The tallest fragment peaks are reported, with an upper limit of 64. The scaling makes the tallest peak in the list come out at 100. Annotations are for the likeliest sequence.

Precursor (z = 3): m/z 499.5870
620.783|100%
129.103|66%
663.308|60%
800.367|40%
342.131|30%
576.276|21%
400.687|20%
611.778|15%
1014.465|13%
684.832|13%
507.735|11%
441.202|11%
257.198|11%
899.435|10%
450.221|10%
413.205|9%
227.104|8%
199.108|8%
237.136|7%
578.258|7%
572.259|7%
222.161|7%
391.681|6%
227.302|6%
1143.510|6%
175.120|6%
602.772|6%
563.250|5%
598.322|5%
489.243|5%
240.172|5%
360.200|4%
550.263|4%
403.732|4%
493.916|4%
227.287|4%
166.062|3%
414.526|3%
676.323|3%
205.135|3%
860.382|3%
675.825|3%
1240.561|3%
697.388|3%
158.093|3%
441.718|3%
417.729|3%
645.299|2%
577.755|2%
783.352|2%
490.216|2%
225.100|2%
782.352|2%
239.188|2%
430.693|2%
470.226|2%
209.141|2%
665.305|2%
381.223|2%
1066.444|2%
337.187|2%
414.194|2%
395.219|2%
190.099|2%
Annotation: 129.103 (b2^2) | 158.093 (y1-17) | 175.120 (y1) | 199.108 (internal PE-28) | 209.141 (internal VH-28) | 225.100 (internal HS) | 227.104 (internal PE) | 237.136 (internal VH) | 239.188 (b2-18) | 240.172 (b2-17) | 257.198 (b2) | 342.131 (internal PED) | 360.200 (y3) | 391.681 (y7-18^2) | 400.687 (y7^2) | 414.194 (y11^3) | 417.729 (b7^2) | 441.202 (internal PEDV) | 450.221 (y8^2) | 470.226 (internal KPED) | 489.243 (y4) | 493.916 (precursor-17^3) | 507.735 (y9^2) | 563.250 (y10-18^2) | 572.259 (y10^2) | 576.276 (y5) | 578.258 (internal PEDVH) | 598.322 (b5) | 611.778 (y11-18^2) | 620.783 (y11^2) | 645.299 (y6-18) | 663.308 (y6) | 675.825 (y12-18^2) | 676.323 (y12-17^2) | 684.832 (y12^2) | 697.388 (b6) | 782.352 (y7-18) | 800.367 (y7) | 899.435 (y8) | 1014.465 (y9) | 1143.510 (y10) | 1240.561 (y11)
Proposed sequence: KKPEDVHSSENAR (very high, 99%)
Modified residues: none; Chemical formula: C61H101N21O23; Precursor error: +0.8 ppm; Bonds covered: 11 of 12; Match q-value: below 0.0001; Observed mass: 1495.739 Da

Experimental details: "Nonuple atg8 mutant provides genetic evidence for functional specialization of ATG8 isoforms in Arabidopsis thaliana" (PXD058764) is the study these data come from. The sample was sourced from Arabidopsis thaliana. Sample details: strain: Col-0; material: seedlings, 7-day-old; extract: streptavidin pull-down of biotinylated proteins, on-bead trypsin digest. Protein digestion was performed with trypsin. Fragmentation was carried out by HCD, with Orbitrap Exploris 480 as the instrument.